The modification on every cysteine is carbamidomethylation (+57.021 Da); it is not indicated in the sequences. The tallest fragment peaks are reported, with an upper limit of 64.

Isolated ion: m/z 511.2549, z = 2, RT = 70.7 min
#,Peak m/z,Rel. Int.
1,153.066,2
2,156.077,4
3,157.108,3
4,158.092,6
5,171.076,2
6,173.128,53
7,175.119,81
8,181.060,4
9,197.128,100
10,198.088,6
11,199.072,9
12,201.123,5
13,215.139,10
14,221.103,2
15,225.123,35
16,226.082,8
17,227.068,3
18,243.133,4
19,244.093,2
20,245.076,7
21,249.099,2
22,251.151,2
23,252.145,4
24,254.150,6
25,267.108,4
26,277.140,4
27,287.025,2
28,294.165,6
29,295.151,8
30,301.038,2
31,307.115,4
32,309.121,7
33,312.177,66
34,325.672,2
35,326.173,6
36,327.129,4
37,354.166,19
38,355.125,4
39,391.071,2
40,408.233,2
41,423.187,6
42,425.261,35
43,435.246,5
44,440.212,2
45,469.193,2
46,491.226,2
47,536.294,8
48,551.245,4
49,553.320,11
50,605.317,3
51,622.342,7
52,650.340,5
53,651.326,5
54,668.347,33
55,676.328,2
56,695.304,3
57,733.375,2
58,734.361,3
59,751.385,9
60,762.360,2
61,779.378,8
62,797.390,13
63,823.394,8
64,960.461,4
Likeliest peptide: [-17.0265]-QLENELHR (prob. 75%)
Precursor neutral mass: 1020.495 Da
Marked peaks:
mz,ion
157.108,y1-H2O+
158.092,y1-NH3+
175.119,y1+
197.128,a2+
215.139,int LE-CO
225.123,b2+
226.082,int EN-H2O
243.133,int LE
244.093,int EN
251.151,int LH
294.165,y2-H2O+
295.151,y2-NH3+
312.177,y2+
325.672,y5-H2O++
326.173,a3+
354.166,b3+
408.233,y3-NH3+
425.261,y3+
536.294,y4-H2O+
650.340,y5-H2O+
651.326,y5-NH3+
668.347,y5+
779.378,y6-H2O+
797.390,y6+

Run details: Source organism: Mus musculus. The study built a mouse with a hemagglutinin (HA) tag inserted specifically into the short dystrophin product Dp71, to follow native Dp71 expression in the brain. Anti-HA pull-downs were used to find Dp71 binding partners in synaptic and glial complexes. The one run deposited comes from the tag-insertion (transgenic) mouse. Digestion of the proteins employed trypsin. Instrument = Q Exactive; fragmentation = HCD.